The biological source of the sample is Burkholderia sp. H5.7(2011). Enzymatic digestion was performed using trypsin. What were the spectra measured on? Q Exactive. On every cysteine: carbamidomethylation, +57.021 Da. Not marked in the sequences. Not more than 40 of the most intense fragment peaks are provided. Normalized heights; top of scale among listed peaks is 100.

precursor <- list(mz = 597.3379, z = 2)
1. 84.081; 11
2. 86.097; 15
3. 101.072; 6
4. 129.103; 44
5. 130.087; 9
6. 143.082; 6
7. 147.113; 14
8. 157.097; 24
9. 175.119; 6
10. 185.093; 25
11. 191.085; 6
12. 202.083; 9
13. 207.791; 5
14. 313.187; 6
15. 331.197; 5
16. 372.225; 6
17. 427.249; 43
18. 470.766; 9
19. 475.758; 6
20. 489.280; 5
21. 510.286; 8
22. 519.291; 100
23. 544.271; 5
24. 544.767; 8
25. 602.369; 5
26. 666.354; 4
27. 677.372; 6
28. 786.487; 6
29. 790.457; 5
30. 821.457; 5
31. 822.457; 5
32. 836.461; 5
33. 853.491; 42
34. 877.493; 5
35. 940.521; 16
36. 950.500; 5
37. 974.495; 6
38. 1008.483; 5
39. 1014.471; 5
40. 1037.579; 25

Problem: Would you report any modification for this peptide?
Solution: Modifications to report: none.

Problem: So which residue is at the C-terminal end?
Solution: Lysine, i.e. K.

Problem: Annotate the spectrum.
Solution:
147.113 → y1
372.225 → y3
853.491 → y7
427.249 → y7 2+
940.521 → y8
470.766 → y8 2+
1037.579 → y9
519.291 → y9 2+
157.097 → b2
130.087 → y1-NH3
836.461 → y7-NH3
510.286 → y9-H2O 2+
129.103 → a2
185.093 → int(PS)
666.354 → int(PSPVRE)
84.081 → immonium K-NH3
101.072 → immonium Q

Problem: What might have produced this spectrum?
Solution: GVPSPVREPQK
Confidence: 0.99

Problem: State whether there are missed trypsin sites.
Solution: 1 left uncut: after R7.

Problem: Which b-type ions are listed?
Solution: b2.

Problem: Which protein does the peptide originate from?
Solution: Isocitrate dehydrogenase [NADP] (VL15_38600, A0A0J5VW45, Burkholderia cepacia), residues 138 to 148; number of other genes with the same peptide: 8.